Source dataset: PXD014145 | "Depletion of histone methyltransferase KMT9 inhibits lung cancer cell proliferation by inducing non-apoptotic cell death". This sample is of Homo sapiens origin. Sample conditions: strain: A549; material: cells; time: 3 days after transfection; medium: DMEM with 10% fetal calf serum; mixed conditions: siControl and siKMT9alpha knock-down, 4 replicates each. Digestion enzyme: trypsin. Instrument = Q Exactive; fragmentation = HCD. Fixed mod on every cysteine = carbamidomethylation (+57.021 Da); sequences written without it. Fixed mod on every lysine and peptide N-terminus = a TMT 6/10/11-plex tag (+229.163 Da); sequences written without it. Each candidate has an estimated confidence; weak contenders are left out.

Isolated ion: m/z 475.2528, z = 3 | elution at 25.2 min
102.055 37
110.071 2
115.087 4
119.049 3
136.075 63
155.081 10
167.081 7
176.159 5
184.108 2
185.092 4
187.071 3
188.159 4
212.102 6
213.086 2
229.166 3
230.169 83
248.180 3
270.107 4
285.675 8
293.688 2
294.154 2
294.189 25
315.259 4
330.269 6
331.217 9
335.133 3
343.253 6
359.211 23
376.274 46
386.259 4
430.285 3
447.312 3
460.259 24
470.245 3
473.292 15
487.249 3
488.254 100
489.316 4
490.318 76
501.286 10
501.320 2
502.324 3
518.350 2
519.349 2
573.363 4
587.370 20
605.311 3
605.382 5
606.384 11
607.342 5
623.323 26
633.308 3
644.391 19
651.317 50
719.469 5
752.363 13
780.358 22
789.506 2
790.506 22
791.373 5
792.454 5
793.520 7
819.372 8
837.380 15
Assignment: EEYEGPNK [0.99]
Bond coverage: 7 of 7 | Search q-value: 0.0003 | Organism: Homo sapiens
Marked peaks:
| m/z | ion |
|---|---|
| 376.274 | y1 |
| 490.318 | y2 |
| 587.370 | y3 |
| 294.189 | y3(2+) |
| 644.391 | y4 |
| 359.211 | b1 |
| 488.254 | b2 |
| 651.317 | b3 |
| 780.358 | b4 |
| 837.380 | b5 |
| 473.292 | y2-NH3 |
| 285.675 | y3-NH3(2+) |
| 470.245 | b2-H2O |
| 633.308 | b3-H2O |
| 819.372 | b5-H2O |
| 331.217 | a1 |
| 460.259 | a2 |
| 623.323 | a3 |
| 752.363 | a4 |
| 155.081 | internal GP |
| 184.108 | internal PN-CO |
| 187.071 | internal EG |
| 212.102 | internal PN |
| 102.055 | immonium E |
| 136.075 | immonium Y |
| 230.169 | cleaved tag |